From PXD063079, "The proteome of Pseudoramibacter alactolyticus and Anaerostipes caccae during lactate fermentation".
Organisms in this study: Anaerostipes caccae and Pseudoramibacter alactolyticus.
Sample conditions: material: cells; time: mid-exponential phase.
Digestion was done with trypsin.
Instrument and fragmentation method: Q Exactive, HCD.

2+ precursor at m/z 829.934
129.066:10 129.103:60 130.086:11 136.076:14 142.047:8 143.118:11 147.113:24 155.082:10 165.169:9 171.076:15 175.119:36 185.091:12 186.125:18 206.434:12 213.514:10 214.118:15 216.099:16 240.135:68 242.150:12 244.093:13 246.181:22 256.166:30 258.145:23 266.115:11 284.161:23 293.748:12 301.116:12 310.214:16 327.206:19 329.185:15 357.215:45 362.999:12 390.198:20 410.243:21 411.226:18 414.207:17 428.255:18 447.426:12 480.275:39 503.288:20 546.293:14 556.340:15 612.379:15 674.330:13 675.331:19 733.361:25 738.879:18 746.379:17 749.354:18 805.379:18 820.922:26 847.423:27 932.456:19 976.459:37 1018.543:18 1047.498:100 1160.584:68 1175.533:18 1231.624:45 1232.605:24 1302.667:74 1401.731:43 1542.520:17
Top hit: EKVAALAETAENADVK
Confidence: high
Modifications: none
Share of listed intensity explained: 61%
Backbone bonds with an ion: 12 of 15
Precursor neutral mass: 1657.853 Da
Residues the ladder does not order: E1-K2, N12-D14
Peak labels: 129.103 is y1-H2O, 130.086 is y1-NH3, 147.113 is y1, 216.099 is EN-CO internal, 240.135 is b2-H2O, 242.150 is VAA internal, 244.093 is EN internal, 246.181 is y2, 256.166 is AAL internal, 258.145 is b2, 301.116 is NAD internal, 327.206 is AALA internal, 357.215 is b3, 410.243 is b4-H2O, 411.226 is b4-NH3, 428.255 is b4, 546.293 is y5, 612.379 is b6, 675.331 is y6, 746.379 is y7, 820.922 is precursor-H2O^2, 847.423 is y8, 976.459 is y9, 1047.498 is y10, 1160.584 is y11, 1231.624 is y12, 1302.667 is y13, 1401.731 is y14